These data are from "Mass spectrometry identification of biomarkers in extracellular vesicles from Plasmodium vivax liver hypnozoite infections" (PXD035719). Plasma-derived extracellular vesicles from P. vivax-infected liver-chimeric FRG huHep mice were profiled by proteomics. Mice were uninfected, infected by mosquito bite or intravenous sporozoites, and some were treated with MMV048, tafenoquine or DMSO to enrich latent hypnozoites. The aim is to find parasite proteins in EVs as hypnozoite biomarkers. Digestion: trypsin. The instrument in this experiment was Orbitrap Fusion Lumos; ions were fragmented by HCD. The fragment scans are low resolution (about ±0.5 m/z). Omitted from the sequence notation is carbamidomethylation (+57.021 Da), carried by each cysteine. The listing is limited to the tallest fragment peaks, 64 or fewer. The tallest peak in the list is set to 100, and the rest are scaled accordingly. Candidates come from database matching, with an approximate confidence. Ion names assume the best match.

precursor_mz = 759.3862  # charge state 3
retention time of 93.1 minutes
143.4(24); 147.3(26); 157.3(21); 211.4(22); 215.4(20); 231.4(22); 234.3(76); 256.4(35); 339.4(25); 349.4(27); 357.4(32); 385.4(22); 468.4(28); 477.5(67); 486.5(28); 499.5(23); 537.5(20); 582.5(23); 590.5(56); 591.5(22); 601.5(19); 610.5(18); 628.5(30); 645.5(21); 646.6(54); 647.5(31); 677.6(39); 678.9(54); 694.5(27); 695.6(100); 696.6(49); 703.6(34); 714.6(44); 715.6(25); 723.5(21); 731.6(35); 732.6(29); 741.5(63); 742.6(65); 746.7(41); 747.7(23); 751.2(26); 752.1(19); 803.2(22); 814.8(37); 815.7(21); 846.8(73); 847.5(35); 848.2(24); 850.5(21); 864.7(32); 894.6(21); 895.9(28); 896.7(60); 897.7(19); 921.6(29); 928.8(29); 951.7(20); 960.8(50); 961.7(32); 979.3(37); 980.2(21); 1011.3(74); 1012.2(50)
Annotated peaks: none
Best hit: unassigned
Observed mass: 2275.137 Da